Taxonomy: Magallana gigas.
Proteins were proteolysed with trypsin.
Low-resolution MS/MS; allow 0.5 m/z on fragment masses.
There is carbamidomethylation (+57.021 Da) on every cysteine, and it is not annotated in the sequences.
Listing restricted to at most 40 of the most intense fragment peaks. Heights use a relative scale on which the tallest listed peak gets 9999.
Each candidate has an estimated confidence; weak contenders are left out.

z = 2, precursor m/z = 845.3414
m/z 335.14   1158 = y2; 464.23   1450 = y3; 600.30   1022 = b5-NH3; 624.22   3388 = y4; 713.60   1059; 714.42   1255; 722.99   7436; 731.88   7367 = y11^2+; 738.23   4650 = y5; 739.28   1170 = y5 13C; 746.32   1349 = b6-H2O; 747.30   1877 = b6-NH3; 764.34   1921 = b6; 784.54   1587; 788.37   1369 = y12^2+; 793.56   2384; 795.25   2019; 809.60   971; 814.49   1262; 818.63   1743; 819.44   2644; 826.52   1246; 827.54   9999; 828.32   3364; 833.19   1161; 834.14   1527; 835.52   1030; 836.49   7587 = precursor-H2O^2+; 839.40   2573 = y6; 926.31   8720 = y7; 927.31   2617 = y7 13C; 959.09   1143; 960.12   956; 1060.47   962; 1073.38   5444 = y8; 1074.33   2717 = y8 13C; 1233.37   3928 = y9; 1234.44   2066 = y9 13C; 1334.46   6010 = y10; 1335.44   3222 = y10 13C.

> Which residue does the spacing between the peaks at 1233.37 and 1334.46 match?
Peak-to-peak difference 101.09; matches threonine (T), residue mass 101.05.

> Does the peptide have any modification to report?
No modification to report.

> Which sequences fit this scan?
NLQTCFSTNCECR - 99%

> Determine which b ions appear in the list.
b6.

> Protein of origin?
VWFA domain-containing protein (A0A8W8MZW5), residues 978 to 990; the same sequence is also encoded elsewhere (other genes: 1).

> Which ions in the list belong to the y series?
y2, y3, y4, y5, y6, y7, y8, y9, y10, y11 and y12.